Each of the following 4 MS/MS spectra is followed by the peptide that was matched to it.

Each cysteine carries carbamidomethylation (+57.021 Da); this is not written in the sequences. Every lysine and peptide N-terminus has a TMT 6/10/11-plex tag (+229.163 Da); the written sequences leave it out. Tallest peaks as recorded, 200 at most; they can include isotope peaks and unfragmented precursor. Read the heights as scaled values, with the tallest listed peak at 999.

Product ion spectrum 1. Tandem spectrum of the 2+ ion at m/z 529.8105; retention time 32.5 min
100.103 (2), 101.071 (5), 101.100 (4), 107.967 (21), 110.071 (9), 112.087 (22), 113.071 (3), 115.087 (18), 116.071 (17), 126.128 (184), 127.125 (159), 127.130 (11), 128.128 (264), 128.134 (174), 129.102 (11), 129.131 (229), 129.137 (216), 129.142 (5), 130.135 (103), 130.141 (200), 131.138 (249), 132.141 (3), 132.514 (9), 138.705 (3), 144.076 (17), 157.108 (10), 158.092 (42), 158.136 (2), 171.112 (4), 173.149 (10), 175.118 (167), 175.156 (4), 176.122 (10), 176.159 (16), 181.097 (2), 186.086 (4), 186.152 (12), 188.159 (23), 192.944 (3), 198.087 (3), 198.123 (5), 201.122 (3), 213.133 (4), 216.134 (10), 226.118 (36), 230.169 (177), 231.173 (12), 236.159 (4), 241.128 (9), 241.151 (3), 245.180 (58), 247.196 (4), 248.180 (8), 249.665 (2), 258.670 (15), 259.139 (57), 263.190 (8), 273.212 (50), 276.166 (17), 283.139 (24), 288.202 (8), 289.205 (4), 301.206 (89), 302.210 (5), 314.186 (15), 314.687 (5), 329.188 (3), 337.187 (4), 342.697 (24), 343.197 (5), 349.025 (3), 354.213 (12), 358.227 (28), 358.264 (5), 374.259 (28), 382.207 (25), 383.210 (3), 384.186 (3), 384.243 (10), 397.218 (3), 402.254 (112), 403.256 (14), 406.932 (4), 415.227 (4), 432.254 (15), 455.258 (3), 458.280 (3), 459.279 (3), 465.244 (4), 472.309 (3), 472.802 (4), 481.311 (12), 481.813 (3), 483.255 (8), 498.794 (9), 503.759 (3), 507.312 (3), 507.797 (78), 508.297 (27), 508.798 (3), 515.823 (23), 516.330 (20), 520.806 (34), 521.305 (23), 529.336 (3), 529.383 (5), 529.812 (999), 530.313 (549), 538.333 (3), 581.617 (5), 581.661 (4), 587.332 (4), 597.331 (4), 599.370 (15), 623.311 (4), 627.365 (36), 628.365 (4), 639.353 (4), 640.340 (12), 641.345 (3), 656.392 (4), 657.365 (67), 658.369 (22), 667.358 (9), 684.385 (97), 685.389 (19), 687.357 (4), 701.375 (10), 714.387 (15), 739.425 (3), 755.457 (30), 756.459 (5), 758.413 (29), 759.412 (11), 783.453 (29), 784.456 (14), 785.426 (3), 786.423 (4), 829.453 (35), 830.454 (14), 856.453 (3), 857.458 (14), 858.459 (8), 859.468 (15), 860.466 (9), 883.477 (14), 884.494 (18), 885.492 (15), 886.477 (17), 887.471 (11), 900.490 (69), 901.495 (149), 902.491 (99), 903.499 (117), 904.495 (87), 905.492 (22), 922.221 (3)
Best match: ATPQGVTR - 0.99
Calculated monoisotopic mass: 1057.6083 Da | Share of listed intensity explained: 77%
Ions assigned: 175.12 y1, 276.17 y2, 432.25 y4, 657.37 y6, 329.19 y6²⁺, 758.41 y7, 301.21 b1, 402.25 b2, 627.37 b4, 684.39 b5, 783.45 b6, 884.49 b7, 157.11 y1-H2O, 158.09 y1-NH3, 259.14 y2-NH3, 415.23 y4-NH3, 639.35 y6-H2O, 640.34 y6-NH3, 384.24 b2-H2O, 667.36 b5-NH3, 273.21 a1, 374.26 a2, 599.37 a4, 656.39 a5, 755.46 a6, 520.81 precursor-H2O²⁺, 529.81 precursor²⁺, 283.14 internal PQG, 382.21 internal PQGV, 384.19 internal TPQG, 483.26 internal PQGVT, 101.07 Q immonium, 112.09 R-NH3 immonium, 230.17 intact tag, 126.13 reporter, 127.13 reporter, 127.13 reporter, 128.13 reporter, 128.13 reporter, 129.13 reporter, 129.14 reporter, 129.14 reporter, 130.14 reporter, 130.14 reporter, 131.14 reporter, 132.14 reporter M+1, 176.12 y1 M+1, 231.17 intact tag M+1, 302.21 b1 M+1, 383.21 internal PQGV M+1, 403.26 b2 M+1, 521.31 precursor-H2O²⁺ M+1, 530.31 precursor²⁺ M+1, 628.37 b4 M+1, 641.35 y6-NH3 M+1, 658.37 y6 M+1, 685.39 b5 M+1, 756.46 a6 M+1, 759.41 y7 M+1, 784.46 b6 M+1, 885.49 b7 M+1

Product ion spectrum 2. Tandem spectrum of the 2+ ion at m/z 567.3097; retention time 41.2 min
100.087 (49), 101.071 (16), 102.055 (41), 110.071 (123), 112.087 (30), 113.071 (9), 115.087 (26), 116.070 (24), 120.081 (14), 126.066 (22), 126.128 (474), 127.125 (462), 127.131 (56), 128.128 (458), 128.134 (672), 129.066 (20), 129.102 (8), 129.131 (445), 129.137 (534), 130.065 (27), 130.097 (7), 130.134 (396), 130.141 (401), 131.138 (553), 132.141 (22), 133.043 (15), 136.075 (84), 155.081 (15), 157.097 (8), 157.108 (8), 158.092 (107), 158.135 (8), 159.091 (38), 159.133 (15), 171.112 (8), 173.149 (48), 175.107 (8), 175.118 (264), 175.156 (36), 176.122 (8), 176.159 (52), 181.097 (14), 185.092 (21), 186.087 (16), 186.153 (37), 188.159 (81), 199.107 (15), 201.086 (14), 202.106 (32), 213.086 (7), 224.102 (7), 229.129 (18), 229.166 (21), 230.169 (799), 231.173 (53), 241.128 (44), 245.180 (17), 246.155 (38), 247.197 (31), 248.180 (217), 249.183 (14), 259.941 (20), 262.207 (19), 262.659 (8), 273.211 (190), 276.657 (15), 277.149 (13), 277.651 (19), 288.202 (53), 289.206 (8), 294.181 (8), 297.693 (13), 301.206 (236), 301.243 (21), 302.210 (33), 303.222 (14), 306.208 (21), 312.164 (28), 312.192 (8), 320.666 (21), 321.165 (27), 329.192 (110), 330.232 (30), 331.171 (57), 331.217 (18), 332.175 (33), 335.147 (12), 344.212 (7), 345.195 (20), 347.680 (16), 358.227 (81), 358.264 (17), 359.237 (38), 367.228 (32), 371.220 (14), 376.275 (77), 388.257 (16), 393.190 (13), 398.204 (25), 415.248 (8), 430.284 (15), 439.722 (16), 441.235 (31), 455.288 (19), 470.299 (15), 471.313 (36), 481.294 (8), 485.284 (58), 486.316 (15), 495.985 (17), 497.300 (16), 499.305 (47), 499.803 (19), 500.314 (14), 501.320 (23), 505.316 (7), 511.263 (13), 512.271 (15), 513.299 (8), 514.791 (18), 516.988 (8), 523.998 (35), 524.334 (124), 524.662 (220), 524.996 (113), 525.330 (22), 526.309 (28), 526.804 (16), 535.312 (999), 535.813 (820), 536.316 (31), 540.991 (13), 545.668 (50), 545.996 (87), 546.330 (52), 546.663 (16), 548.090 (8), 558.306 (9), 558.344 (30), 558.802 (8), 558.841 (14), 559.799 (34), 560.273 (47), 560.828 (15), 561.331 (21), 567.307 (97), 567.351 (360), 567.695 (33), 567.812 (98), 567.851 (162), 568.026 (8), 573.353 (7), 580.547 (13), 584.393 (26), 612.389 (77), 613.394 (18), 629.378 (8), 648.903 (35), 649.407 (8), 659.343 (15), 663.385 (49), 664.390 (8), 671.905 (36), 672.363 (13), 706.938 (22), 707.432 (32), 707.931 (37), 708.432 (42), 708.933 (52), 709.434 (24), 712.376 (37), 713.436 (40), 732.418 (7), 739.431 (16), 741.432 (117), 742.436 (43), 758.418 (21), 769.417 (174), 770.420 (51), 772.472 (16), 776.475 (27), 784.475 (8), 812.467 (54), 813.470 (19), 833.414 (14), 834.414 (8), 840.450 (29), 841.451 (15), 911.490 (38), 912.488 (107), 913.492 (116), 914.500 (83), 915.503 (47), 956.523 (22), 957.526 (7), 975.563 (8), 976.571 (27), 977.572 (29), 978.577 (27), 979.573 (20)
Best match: APTLEAM[+15.9949]R - 0.98
Calculated monoisotopic mass: 1132.6113 Da | Share of listed intensity explained: 64%
Ions assigned: 175.12 y1, 393.19 y3, 833.41 y7, 301.21 b1, 499.31 b3, 612.39 b4, 741.43 b5, 812.47 b6, 157.11 y1-H2O, 158.09 y1-NH3, 329.19 y3-CH4SO, 672.36 y6-CH4SO, 769.42 y7-CH4SO, 481.29 b3-H2O, 273.21 a1, 471.31 a3, 584.39 a4, 713.44 a5, 784.48 a6, 535.31 precursor-CH4SO²⁺, 558.31 precursor-H2O²⁺, 567.31 precursor²⁺, 102.06 E immonium, 112.09 R-NH3 immonium, 230.17 intact tag, 126.13 reporter, 127.13 reporter, 127.13 reporter, 128.13 reporter, 128.13 reporter, 129.13 reporter, 129.14 reporter, 130.13 reporter, 130.14 reporter, 131.14 reporter, 132.14 reporter M+1, 176.12 y1 M+1, 231.17 intact tag M+1, 302.21 b1 M+1, 535.81 precursor-CH4SO²⁺ M+1, 536.32 precursor-CH4SO²⁺ M+2, 558.80 precursor-H2O²⁺ M+1, 567.81 precursor²⁺ M+1, 613.39 b4 M+1, 742.44 b5 M+1, 770.42 y7-CH4SO M+1, 813.47 b6 M+1, 834.41 y7 M+1

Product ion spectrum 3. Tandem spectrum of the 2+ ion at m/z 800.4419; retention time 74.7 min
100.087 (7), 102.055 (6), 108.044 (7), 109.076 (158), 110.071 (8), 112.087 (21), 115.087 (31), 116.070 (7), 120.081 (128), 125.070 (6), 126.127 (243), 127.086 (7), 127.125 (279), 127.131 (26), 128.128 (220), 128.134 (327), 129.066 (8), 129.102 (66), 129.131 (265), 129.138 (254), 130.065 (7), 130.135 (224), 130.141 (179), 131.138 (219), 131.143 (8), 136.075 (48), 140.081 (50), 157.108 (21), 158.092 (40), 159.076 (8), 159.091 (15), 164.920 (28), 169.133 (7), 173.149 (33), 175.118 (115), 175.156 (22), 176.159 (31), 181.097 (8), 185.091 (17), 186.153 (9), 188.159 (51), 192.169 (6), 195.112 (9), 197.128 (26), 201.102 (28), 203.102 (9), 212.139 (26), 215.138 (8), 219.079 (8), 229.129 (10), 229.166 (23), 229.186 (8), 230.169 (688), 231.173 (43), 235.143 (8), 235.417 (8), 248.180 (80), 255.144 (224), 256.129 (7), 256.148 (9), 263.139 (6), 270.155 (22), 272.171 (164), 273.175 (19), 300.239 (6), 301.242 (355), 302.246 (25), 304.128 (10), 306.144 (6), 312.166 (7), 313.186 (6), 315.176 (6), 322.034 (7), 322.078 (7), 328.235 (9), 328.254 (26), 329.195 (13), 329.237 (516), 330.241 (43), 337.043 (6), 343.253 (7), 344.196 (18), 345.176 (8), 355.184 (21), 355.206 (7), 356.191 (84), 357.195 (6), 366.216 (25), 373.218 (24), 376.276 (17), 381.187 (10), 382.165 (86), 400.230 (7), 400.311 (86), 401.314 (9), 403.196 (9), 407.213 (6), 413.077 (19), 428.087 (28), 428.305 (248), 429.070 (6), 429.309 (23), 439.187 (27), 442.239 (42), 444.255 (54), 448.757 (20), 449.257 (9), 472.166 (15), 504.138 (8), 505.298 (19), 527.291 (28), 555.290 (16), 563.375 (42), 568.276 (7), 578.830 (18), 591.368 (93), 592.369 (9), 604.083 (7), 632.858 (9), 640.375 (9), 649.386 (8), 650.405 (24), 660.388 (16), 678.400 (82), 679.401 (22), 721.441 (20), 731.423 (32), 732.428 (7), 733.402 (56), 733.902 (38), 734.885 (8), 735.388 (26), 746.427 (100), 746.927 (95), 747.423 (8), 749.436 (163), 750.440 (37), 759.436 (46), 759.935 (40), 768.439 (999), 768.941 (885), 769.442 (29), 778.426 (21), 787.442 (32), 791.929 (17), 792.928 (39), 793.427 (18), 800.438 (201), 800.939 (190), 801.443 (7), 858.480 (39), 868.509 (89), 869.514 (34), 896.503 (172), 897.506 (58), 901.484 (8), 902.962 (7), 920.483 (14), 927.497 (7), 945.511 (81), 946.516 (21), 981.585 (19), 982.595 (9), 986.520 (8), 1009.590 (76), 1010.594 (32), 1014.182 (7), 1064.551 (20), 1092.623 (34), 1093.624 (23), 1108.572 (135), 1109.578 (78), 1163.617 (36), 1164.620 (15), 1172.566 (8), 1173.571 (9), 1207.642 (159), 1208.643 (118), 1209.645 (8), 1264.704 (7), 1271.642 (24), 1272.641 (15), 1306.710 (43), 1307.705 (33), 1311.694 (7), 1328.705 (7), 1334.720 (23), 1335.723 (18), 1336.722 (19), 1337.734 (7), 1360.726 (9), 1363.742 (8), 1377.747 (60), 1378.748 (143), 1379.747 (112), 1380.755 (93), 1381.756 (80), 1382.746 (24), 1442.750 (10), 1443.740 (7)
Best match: VVYSAFLM[+15.9949]ATPR - 0.99
Calculated monoisotopic mass: 1598.8693 Da | Share of listed intensity explained: 77%
Ions assigned: 175.12 y1, 272.17 y2, 373.22 y3, 444.26 y4, 1172.57 y10, 1271.64 y11, 329.24 b1, 428.31 b2, 591.37 b3, 678.40 b4, 749.44 b5, 896.50 b6, 1009.59 b7, 1328.71 b10, 157.11 y1-H2O, 158.09 y1-NH3, 255.14 y2-NH3, 355.21 y3-H2O, 356.19 y3-NH3, 527.29 y5-CH4SO, 640.38 y6-CH4SO, 787.44 y7-CH4SO, 858.48 y8-CH4SO, 945.51 y9-CH4SO, 1108.57 y10-CH4SO, 1207.64 y11-CH4SO, 660.39 b4-H2O, 731.42 b5-H2O, 1092.62 b8-CH4SO, 1264.70 b10-CH4SO, 301.24 a1, 400.31 a2, 563.38 a3, 650.41 a4, 721.44 a5, 868.51 a6, 768.44 precursor-CH4SO²⁺, 791.93 precursor-NH3²⁺, 800.44 precursor²⁺, 159.08 internal SA, 219.08 internal M[+15.9949]A, 235.14 internal VY-CO, 263.14 internal VY, 306.14 internal SAF, 112.09 R-NH3 immonium, 120.08 F immonium, 136.08 Y immonium, 230.17 intact tag, 126.13 reporter, 127.13 reporter, 127.13 reporter, 128.13 reporter, 128.13 reporter, 129.13 reporter, 129.14 reporter, 130.14 reporter, 130.14 reporter, 131.14 reporter, 131.14 reporter, 231.17 intact tag M+1, 256.15 y2-NH3 M+1, 273.18 y2 M+1, 302.25 a1 M+1, 330.24 b1 M+1, 357.20 y3-NH3 M+1, 401.31 a2 M+1, 429.31 b2 M+1, 592.37 b3 M+1, 679.40 b4 M+1, 732.43 b5-H2O M+1, 750.44 b5 M+1, 768.94 precursor-CH4SO²⁺ M+1, 769.44 precursor-CH4SO²⁺ M+2, 800.94 precursor²⁺ M+1, 801.44 precursor²⁺ M+2, 869.51 a6 M+1, 897.51 b6 M+1, 946.52 y9-CH4SO M+1, 1010.59 b7 M+1, 1093.62 b8-CH4SO M+1, 1109.58 y10-CH4SO M+1, 1173.57 y10 M+1, 1208.64 y11-CH4SO M+1, 1209.65 y11-CH4SO M+2, 1272.64 y11 M+1

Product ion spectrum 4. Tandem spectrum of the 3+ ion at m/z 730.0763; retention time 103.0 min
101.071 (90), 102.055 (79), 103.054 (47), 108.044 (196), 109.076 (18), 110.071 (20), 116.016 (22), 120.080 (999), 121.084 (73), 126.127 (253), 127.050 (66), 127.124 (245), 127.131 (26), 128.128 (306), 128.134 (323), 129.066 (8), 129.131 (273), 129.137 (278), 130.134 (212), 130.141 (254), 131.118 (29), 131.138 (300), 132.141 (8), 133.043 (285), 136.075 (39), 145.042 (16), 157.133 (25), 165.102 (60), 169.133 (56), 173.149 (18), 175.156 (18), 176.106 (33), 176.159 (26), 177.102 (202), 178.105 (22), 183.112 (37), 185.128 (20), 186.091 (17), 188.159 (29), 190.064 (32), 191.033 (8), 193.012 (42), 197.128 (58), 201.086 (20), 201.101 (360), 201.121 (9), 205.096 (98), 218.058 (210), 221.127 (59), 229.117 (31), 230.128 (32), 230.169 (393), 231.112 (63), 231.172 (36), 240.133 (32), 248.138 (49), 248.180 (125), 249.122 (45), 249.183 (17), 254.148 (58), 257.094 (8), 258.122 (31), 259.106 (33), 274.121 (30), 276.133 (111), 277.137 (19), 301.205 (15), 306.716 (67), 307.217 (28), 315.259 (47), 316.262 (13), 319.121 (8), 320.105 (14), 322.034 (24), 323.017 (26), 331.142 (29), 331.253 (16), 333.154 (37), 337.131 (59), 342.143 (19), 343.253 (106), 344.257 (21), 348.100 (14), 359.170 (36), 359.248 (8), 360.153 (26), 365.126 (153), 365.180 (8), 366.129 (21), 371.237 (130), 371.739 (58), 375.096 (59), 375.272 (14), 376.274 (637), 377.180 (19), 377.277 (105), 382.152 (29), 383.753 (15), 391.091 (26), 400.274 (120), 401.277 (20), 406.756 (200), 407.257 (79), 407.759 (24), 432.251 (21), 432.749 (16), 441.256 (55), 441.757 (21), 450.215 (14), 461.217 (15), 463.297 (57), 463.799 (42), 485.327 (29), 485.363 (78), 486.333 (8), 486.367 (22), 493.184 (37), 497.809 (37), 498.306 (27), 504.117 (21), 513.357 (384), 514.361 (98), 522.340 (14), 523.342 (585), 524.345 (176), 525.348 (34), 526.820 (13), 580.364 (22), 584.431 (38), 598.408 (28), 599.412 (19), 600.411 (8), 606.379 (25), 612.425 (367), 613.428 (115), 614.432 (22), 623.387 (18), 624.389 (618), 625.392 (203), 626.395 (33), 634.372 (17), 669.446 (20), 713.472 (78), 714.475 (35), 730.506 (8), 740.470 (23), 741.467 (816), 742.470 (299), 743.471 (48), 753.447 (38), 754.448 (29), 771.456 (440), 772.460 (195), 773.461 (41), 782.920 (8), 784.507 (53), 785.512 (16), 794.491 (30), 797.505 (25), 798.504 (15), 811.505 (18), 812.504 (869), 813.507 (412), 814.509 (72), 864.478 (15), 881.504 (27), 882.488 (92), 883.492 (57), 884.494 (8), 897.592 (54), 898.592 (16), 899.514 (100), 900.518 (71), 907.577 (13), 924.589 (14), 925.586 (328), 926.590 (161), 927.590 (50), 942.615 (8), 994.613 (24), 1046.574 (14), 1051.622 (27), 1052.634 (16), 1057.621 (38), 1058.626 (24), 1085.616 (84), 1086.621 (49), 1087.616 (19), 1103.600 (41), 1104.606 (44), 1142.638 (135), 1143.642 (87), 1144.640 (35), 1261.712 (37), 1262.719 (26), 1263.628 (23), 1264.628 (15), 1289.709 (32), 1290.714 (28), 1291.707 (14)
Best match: IGLVEALCGFQFTFK - 0.99
Calculated monoisotopic mass: 2187.2168 Da | Share of listed intensity explained: 83%
Ions assigned: 376.27 y1, 523.34 y2, 624.39 y3, 771.46 y4, 899.51 y5, 1046.57 y6, 1103.60 y7, 1263.63 y8, 343.25 b1, 400.27 b2, 513.36 b3, 612.43 b4, 741.47 b5, 812.50 b6, 925.59 b7, 1085.62 b8, 1142.64 b9, 1289.71 b10, 359.25 y1-NH3, 606.38 y3-H2O, 753.45 y4-H2O, 881.50 y5-H2O, 882.49 y5-NH3, 441.26 y5-H2O²⁺, 794.49 b6-H2O, 907.58 b7-H2O, 315.26 a1, 485.36 a3, 584.43 a4, 713.47 a5, 784.51 a6, 897.59 a7, 1057.62 a8, 1261.71 a10, 157.13 internal AL-CO, 177.10 internal GF-CO, 185.13 internal AL, 190.06 internal CG-CO, 201.09 internal EA, 201.12 internal VE-CO, 205.10 internal GF, 218.06 internal CG, 221.13 internal FT-CO, 229.12 internal VE, 231.11 internal FT-H2O, 248.14 internal FQ-CO, 249.12 internal FT, 274.12 internal LC, 276.13 internal FQ, 331.14 internal LCG, 333.15 internal GFQ, 359.17 internal QFT-H2O, 365.13 internal CGF, 377.18 internal QFT, 493.18 internal CGFQ, 101.07 Q immonium, 102.06 E immonium, 120.08 F immonium, 133.04 C(cam) immonium, 230.17 intact tag, 126.13 reporter, 127.12 reporter, 127.13 reporter, 128.13 reporter, 128.13 reporter, 129.13 reporter, 129.14 reporter, 130.13 reporter, 130.14 reporter, 131.14 reporter, 121.08 F immonium M+1, 132.14 reporter M+1, 178.11 internal GF-CO M+1, 231.17 intact tag M+1, 277.14 internal FQ M+1, 316.26 a1 M+1, 344.26 b1 M+1, 366.13 internal CGF M+1, 377.28 y1 M+1, 401.28 b2 M+1, 441.76 y5-H2O²⁺ M+1, 486.37 a3 M+1, 514.36 b3 M+1, 524.35 y2 M+1, 525.35 y2 M+2, 613.43 b4 M+1, 614.43 b4 M+2, 625.39 y3 M+1, 626.40 y3 M+2, 714.48 a5 M+1, 742.47 b5 M+1, 743.47 b5 M+2, 754.45 y4-H2O M+1, 772.46 y4 M+1, 773.46 y4 M+2, 785.51 a6 M+1, 813.51 b6 M+1, 814.51 b6 M+2, 883.49 y5-NH3 M+1, 884.49 y5-NH3 M+2, 898.59 a7 M+1, 900.52 y5 M+1, 926.59 b7 M+1, 927.59 b7 M+2, 1058.63 a8 M+1, 1086.62 b8 M+1, 1087.62 b8 M+2, 1104.61 y7 M+1, 1143.64 b9 M+1, 1144.64 b9 M+2, 1262.72 a10 M+1, 1264.63 y8 M+1, 1290.71 b10 M+1, 1291.71 b10 M+2

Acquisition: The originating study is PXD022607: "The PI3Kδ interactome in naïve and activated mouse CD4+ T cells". This one is from Mus musculus. Experimental condition: material: CD4+ T cell blasts; extract: streptavidin affinity purification; mixed: p110δ-AviTag vs control pull-down, unstimulated vs TCR-stimulated. Enzyme used for proteolysis: trypsin. The mass spectrometer used was Q Exactive Plus, with HCD as the fragmentation method.